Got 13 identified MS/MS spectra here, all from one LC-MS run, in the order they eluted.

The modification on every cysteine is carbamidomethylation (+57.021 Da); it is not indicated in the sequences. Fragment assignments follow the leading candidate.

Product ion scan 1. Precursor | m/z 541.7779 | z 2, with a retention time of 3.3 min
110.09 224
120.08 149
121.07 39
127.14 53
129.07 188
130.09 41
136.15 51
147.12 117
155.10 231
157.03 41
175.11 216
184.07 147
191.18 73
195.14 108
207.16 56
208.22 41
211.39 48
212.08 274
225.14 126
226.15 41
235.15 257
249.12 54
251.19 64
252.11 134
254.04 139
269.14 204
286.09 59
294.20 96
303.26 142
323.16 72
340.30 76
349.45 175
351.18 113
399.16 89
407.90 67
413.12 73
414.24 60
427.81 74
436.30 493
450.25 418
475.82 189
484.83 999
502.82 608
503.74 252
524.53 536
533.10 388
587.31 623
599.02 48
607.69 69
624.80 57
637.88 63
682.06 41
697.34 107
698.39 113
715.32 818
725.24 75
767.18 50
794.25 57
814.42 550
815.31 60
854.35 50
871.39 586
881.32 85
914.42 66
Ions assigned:
| m/z | ion |
|---|---|
| 110.09 | imm. H |
| 120.08 | imm. F |
| 157.03 | y1-H2O |
| 175.11 | y1 |
| 184.07 | a2 |
| 195.14 | b2-NH3 |
| 212.08 | b2 |
| 251.19 | b3-H2O |
| 252.11 | b3-NH3 |
| 269.14 | b3 |
| 286.09 | y2-NH3 |
| 294.20 | y4(2+) |
| 303.26 | y2 |
| 351.18 | b4-NH3 |
| 407.90 | y6(2+) |
| 436.30 | y7(2+) |
| 450.25 | y3 |
| 484.83 | y8(2+) |
| 533.10 | prec-H2O(2+) |
| 587.31 | y4 |
| 697.34 | y5-H2O |
| 698.39 | y5-NH3 |
| 715.32 | y5 |
| 814.42 | y6 |
| 815.31 | y6 iso1 |
| 854.35 | y7-NH3 |
| 871.39 | y7 |
Proposed peptide: NPGVQHFQR
Estimated probability: 0.99
Lower-ranked matches: none found
Error: -0.4 ppm
Stretches of unproven order: none

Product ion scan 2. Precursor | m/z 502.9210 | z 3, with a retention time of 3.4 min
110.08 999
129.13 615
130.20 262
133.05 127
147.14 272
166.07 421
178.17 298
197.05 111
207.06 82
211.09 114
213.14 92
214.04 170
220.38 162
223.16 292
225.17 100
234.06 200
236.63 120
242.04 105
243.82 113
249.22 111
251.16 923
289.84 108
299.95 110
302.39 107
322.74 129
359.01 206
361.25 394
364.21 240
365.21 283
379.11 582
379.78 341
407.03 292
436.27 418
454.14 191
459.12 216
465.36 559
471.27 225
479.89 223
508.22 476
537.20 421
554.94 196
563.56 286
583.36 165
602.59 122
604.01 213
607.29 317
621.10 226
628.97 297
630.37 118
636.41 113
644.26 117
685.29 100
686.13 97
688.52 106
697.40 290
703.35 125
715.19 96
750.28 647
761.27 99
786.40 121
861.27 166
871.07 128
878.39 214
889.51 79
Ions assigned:
| m/z | ion |
|---|---|
| 110.08 | imm. H |
| 129.13 | y1-H2O |
| 147.14 | y1 |
| 223.16 | a2 |
| 251.16 | b2 |
| 364.21 | b3 |
| 379.11 | b6(2+) |
| 436.27 | y3 or b7(2+) |
| 465.36 | y11(3+) |
| 508.22 | y8(2+) |
| 537.20 | y4 |
| 607.29 | b10-H2O(2+) |
| 628.97 | y10(2+) |
| 636.41 | y5 |
| 697.40 | y11(2+) |
| 750.28 | y6 |
| 878.39 | y7 |
Proposed peptide: LHLQHQNVTCEK
Estimated probability: 0.99
Lower-ranked matches: none found
Error: +0.2 ppm
Stretches of unproven order: T9-E11

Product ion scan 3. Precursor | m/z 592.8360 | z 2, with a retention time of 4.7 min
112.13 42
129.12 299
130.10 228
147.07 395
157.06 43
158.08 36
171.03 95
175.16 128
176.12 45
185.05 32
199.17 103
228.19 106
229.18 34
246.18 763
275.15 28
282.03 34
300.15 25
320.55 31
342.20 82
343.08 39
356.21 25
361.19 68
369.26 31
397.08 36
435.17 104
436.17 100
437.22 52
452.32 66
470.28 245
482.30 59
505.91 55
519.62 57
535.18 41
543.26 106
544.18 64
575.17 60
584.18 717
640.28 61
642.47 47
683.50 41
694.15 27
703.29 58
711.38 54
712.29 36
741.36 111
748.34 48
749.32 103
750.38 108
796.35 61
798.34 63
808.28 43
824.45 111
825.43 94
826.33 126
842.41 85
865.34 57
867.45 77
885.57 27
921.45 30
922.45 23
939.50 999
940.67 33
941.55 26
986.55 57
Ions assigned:
| m/z | ion |
|---|---|
| 129.12 | y1-H2O |
| 147.07 | y1 |
| 171.03 | a2 |
| 199.17 | b2 |
| 228.19 | y2-H2O |
| 246.18 | y2 |
| 300.15 | b3 |
| 361.19 | y3 |
| 369.26 | b4-H2O |
| 470.28 | b9(2+) |
| 543.26 | b5 |
| 584.18 | prec-H2O(2+) |
| 640.28 | b6 |
| 642.47 | y6 |
| 711.38 | b7 |
| 824.45 | b8 |
| 867.45 | y8-H2O |
| 885.57 | y8 |
| 921.45 | b9-H2O |
| 939.50 | b9 |
| 940.67 | b9 iso1 |
| 986.55 | y9 |
Proposed peptide: PTTSRPALDVK
Estimated probability: 0.99
Lower-ranked matches: none found
Error: +1.1 ppm
Stretches of unproven order: P1-T2, S4-R5

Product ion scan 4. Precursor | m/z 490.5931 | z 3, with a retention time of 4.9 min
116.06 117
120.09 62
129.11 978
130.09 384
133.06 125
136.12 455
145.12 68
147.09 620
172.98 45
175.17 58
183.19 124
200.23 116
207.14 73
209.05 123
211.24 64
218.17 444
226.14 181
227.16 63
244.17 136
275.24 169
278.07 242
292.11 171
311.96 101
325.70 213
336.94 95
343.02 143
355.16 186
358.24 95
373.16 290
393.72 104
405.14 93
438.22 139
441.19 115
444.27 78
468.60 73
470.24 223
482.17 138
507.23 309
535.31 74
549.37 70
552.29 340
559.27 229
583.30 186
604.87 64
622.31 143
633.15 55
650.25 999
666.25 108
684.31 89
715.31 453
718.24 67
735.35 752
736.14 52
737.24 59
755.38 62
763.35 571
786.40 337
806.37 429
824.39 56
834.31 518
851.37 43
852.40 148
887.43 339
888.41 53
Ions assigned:
| m/z | ion |
|---|---|
| 129.11 | y1-H2O |
| 136.12 | imm. Y |
| 147.09 | y1 |
| 226.14 | b2-H2O |
| 244.17 | b2 |
| 275.24 | y2 |
| 292.11 | b5(2+) |
| 343.02 | b6(2+) |
| 355.16 | b3-H2O |
| 358.24 | y5(2+) |
| 373.16 | b3 |
| 393.72 | y6(2+) |
| 438.22 | y3 |
| 444.27 | y7(2+) |
| 470.24 | b4 |
| 535.31 | y4-NH3 |
| 549.37 | y9(2+) |
| 552.29 | y4 |
| 583.30 | b5 |
| 604.87 | y10-H2O(2+) |
| 684.31 | b6 |
| 715.31 | y5 |
| 755.38 | b7 |
| 786.40 | y6 |
| 887.43 | y7 |
| 888.41 | y7 iso1 |
Proposed peptide: DKEPLTAYNYKK
Estimated probability: 0.99
Lower-ranked matches: none found
Error: +0.9 ppm
Stretches of unproven order: D1-K2

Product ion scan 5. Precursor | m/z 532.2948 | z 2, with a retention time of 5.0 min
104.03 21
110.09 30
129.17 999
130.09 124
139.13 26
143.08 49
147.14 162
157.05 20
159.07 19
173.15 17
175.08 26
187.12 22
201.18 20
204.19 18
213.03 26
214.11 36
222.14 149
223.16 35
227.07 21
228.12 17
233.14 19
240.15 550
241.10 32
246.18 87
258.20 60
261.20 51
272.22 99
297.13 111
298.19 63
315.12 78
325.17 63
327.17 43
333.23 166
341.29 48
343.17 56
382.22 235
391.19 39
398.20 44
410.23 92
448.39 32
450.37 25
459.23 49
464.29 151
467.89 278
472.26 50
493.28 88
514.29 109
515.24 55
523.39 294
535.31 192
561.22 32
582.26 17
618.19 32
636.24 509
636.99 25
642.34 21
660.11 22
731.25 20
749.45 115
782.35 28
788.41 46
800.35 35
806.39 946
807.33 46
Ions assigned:
| m/z | ion |
|---|---|
| 104.03 | imm. M |
| 129.17 | y1-H2O |
| 147.14 | y1 |
| 240.15 | b2-H2O |
| 246.18 | y2 |
| 258.20 | b2 |
| 297.13 | b3-H2O |
| 315.12 | b3 |
| 333.23 | y3 |
| 410.23 | b4-H2O |
| 464.29 | y4 |
| 467.89 | y9(2+) |
| 523.39 | prec-H2O(2+) |
| 535.31 | y5 |
| 636.24 | y6 |
| 749.45 | y7 |
| 788.41 | y8-H2O |
| 800.35 | b8-H2O |
| 806.39 | y8 |
| 807.33 | y8 iso1 |
Proposed peptide: EKGITAMSVK
Estimated probability: 0.99
Lower-ranked matches: none found
Error: +0.7 ppm
Stretches of unproven order: none

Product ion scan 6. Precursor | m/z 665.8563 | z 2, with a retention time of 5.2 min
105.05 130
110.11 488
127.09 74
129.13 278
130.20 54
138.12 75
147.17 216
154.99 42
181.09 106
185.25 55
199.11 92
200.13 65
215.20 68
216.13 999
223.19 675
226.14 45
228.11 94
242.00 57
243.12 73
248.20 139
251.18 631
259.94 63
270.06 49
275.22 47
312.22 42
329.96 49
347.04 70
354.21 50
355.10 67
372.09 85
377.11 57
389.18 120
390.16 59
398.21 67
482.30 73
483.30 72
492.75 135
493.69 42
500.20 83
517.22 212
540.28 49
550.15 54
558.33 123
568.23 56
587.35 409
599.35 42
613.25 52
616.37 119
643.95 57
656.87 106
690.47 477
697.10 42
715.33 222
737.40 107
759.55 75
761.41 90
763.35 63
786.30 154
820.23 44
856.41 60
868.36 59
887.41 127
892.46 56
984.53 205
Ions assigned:
| m/z | ion |
|---|---|
| 129.13 | y1-H2O |
| 147.17 | y1 |
| 199.11 | b2-NH3 |
| 216.13 | b2 |
| 248.20 | y2 |
| 347.04 | b3 |
| 377.11 | y3 |
| 492.75 | y9(2+) |
| 517.22 | a5 |
| 558.33 | y10(2+) |
| 587.35 | y5 |
| 599.35 | b6-NH3 |
| 616.37 | b6 |
| 656.87 | prec-H2O(2+) |
| 715.33 | y6 |
| 786.30 | y7 |
| 887.41 | y8 |
| 984.53 | y9 |
Proposed peptide: SQMPTAKPLETK
Estimated probability: 0.99
Lower-ranked matches: none found
Error: +1.4 ppm
Stretches of unproven order: S1-Q2, P8-L9

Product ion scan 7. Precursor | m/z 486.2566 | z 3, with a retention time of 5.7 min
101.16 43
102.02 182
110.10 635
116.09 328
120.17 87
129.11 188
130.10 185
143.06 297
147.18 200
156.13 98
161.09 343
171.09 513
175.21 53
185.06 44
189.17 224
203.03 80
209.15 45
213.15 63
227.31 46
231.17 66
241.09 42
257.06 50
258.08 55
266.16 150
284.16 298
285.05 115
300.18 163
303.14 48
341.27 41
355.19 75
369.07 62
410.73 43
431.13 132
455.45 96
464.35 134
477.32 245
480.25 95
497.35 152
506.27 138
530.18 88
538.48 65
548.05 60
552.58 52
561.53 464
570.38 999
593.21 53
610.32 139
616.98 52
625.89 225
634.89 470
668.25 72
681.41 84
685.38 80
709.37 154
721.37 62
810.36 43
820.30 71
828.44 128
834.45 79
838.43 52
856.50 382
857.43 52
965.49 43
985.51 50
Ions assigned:
| m/z | ion |
|---|---|
| 110.10 | imm. H |
| 120.17 | imm. F |
| 129.11 | y1-H2O |
| 147.18 | y1 |
| 161.09 | a2 |
| 171.09 | b2-H2O |
| 189.17 | b2 |
| 284.16 | y2 |
| 300.18 | b3-H2O |
| 431.13 | y3 |
| 455.45 | b8-H2O(2+) or y7-H2O(2+) |
| 464.35 | y7(2+) or b8(2+) |
| 480.25 | prec-H2O(3+) |
| 530.18 | b5 or y4 |
| 561.53 | y9-H2O(2+) |
| 570.38 | y9(2+) |
| 625.89 | y10-H2O(2+) |
| 634.89 | y10(2+) |
| 685.38 | y11(2+) |
Proposed peptide: STEPDRLQVFHK
Estimated probability: 0.99
Lower-ranked matches: none found
Error: +0.6 ppm
Stretches of unproven order: P4-V9

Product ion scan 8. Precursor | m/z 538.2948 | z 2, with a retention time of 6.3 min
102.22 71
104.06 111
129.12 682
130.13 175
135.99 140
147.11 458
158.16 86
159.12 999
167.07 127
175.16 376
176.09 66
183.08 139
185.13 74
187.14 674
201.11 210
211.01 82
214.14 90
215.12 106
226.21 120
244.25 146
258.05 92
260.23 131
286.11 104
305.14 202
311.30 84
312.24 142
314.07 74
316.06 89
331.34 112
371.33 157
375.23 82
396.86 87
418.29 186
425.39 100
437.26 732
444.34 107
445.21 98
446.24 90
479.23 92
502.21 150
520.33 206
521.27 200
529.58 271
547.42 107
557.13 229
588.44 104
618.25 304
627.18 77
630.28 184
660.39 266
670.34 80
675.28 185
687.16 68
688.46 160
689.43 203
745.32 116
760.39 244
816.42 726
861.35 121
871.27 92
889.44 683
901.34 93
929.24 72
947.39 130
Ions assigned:
| m/z | ion |
|---|---|
| 104.06 | imm. M |
| 129.12 | y1-H2O |
| 147.11 | y1 |
| 260.23 | y2 or b2 |
| 314.07 | y3-NH3 |
| 331.34 | y3 |
| 446.24 | y4 or b4 |
| 630.28 | b6 or y6 |
| 745.32 | b7 |
| 816.42 | y8 |
| 947.39 | y9 |
Proposed peptide: KMGEIADAIK
Estimated probability: 0.99
Lower-ranked matches: none found
Error: +0.7 ppm
Stretches of unproven order: G3-D7, A8-I9

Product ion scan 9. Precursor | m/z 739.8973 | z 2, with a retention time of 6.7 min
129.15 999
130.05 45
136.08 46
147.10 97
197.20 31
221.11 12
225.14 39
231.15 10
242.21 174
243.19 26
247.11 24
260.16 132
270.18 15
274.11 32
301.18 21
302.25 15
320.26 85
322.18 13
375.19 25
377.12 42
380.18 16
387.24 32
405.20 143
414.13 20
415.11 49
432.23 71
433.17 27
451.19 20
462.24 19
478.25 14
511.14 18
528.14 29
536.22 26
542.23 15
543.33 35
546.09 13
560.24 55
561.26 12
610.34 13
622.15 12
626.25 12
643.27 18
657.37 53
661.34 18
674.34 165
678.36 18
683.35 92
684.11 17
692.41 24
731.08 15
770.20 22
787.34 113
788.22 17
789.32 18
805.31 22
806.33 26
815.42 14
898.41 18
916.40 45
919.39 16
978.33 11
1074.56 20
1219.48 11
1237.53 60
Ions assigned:
| m/z | ion |
|---|---|
| 129.15 | y1-H2O |
| 136.08 | imm. Y |
| 147.10 | y1 |
| 225.14 | b2-NH3 |
| 242.21 | b2 |
| 260.16 | y2 |
| 375.19 | y3 |
| 377.12 | a3 |
| 387.24 | b3-H2O |
| 405.20 | b3 |
| 415.11 | y4-NH3 |
| 432.23 | y4 |
| 433.17 | y4 iso1 |
| 543.33 | y5-NH3 |
| 560.24 | y5 |
| 561.26 | y5 iso1 |
| 657.37 | y6-NH3 |
| 674.34 | y6 or b6-H2O |
| 683.35 | y12(2+) |
| 692.41 | b6 |
| 787.34 | y7 |
| 788.22 | y7 iso1 |
| 805.31 | b7 |
| 916.40 | y8 |
| 1237.53 | y11 |
Proposed peptide: LKYGTELNQGDLK
Estimated probability: 0.99
Lower-ranked matches: none found
Error: +1.6 ppm
Stretches of unproven order: G4-T5

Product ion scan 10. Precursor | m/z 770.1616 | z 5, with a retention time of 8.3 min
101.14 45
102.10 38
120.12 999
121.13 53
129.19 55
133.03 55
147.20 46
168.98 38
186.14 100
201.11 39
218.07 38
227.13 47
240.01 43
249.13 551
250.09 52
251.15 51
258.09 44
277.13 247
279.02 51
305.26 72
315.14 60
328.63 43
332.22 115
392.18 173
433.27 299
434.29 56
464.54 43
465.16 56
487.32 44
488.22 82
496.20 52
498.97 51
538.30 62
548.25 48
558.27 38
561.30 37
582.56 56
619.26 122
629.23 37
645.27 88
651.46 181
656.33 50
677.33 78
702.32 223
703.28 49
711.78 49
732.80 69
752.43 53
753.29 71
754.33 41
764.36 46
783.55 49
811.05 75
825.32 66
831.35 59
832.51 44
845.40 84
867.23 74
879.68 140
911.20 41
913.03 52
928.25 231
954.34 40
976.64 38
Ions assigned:
| m/z | ion |
|---|---|
| 120.12 | imm. F |
| 147.20 | y1 |
| 249.13 | a2 |
| 258.09 | y2-NH3 |
| 277.13 | b2 |
| 315.14 | y3-NH3 |
| 332.22 | y3 |
| 392.18 | b3 |
| 433.27 | y4 |
| 434.29 | y4 iso1 |
| 548.25 | y5 |
| 561.30 | b9(2+) |
| 619.26 | y18(3+) |
| 645.27 | y6 |
| 651.46 | y19(3+) |
| 702.32 | y7 |
| 703.28 | y7 iso1 |
| 831.35 | y8 |
| 879.68 | y17(2+) |
| 928.25 | y18(2+) |
| 976.64 | y19(2+) |
Proposed peptide: FEDYLREPAQGDLGCGSPPHRPPAPSSPEGPDTGQK
Estimated probability: 0.99
Lower-ranked matches: none found
Error: +0.3 ppm
Stretches of unproven order: F1-E2, Y4-A9, Q10-S17, H20-P28, G34-Q35

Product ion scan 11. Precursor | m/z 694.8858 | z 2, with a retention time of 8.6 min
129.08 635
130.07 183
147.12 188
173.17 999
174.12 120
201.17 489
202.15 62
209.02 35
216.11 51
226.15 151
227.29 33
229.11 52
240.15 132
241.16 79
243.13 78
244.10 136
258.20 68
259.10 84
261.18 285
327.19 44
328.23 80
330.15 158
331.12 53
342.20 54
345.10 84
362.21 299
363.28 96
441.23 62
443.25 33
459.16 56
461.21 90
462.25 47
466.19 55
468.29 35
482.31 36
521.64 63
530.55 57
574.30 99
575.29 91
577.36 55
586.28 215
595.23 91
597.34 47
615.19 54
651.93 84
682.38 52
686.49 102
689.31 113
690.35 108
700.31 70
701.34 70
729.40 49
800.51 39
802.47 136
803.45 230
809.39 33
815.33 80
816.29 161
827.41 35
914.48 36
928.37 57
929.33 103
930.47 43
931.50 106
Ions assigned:
| m/z | ion |
|---|---|
| 129.08 | y1-H2O |
| 147.12 | y1 |
| 173.17 | a2 |
| 201.17 | b2 |
| 243.13 | y2-H2O |
| 244.10 | y2-NH3 |
| 261.18 | y2 |
| 330.15 | b3 |
| 345.10 | y6(2+) or y3-NH3 |
| 362.21 | y3 |
| 363.28 | y3 iso1 |
| 441.23 | b4-H2O |
| 443.25 | y4-H2O |
| 459.16 | b4 |
| 461.21 | y4 |
| 574.30 | y5 |
| 682.38 | b6-H2O |
| 689.31 | y6 |
| 700.31 | b6 |
| 802.47 | y7 |
| 815.33 | b7 |
| 928.37 | b8 |
Proposed peptide: SLEEKLDLVTNK
Estimated probability: 0.99
Lower-ranked matches: none found
Error: +0.9 ppm
Stretches of unproven order: S1-L2

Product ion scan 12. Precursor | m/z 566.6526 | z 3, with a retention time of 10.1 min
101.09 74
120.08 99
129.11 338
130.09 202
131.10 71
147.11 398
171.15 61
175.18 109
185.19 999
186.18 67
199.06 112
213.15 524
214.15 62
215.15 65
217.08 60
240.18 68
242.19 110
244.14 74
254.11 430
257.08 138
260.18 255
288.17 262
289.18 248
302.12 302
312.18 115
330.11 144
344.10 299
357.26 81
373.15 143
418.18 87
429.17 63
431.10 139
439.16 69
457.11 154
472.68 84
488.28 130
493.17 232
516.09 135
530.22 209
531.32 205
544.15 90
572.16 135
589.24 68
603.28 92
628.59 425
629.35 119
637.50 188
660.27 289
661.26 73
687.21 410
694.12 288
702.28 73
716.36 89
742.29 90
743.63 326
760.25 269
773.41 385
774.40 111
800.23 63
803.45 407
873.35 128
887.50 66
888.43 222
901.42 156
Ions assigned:
| m/z | ion |
|---|---|
| 175.18 | y1 |
| 185.19 | a2 |
| 213.15 | b2 |
| 289.18 | y2 |
| 312.18 | b3 |
| 418.18 | y3 |
| 516.09 | y8(2+) |
| 531.32 | y4 |
| 637.50 | y10(2+) |
| 660.27 | y5 |
| 661.26 | y5 iso1 |
| 694.12 | y11(2+) |
| 743.63 | y12(2+) |
| 773.41 | y6 |
| 774.40 | y6 iso1 |
| 901.42 | y7 |
Proposed peptide: LVVLQDEKLELENR
Estimated probability: 0.99
Lower-ranked matches: none found
Error: +0.0 ppm
Stretches of unproven order: L1-V2, Q5-D6

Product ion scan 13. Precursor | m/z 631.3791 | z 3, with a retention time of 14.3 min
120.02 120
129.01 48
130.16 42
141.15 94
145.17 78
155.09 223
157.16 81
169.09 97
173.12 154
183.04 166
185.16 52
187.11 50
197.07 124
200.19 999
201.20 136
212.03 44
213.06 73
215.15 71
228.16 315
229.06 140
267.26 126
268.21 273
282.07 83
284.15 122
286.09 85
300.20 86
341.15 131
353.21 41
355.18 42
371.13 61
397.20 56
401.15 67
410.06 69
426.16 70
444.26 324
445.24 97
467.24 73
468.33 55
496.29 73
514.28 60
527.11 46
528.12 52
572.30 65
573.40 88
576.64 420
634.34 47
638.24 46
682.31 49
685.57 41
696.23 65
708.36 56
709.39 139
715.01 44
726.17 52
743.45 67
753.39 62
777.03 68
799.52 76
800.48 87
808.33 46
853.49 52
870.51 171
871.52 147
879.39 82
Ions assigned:
| m/z | ion |
|---|---|
| 200.19 | a2 |
| 228.16 | b2 |
| 341.15 | b3 |
| 444.26 | y4 |
| 445.24 | y4 iso1 |
| 496.29 | b5-NH3 |
| 572.30 | y5 |
| 576.64 | y11(2+) |
| 685.57 | y6 |
| 726.17 | y14(2+) |
| 799.52 | y7 |
| 853.49 | y8-NH3 |
| 870.51 | y8 |
Proposed peptide: NILTAIDPAIANLKPSLK
Estimated probability: 0.99
Lower-ranked matches: none found
Error: +0.6 ppm
Stretches of unproven order: N1-I2, A5-D7, P8-I10, P15-K18

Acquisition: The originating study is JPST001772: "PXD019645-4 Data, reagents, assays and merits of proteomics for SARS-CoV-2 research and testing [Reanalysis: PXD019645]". Cell lysates digested, fractionated, analysed by LC-MS/MS on an Orbitrap Fusion Lumos. Enzymatic digestion was performed using trypsin. MS instrument: Orbitrap Fusion Lumos. MS2 resolution: low (0.5 m/z tolerance).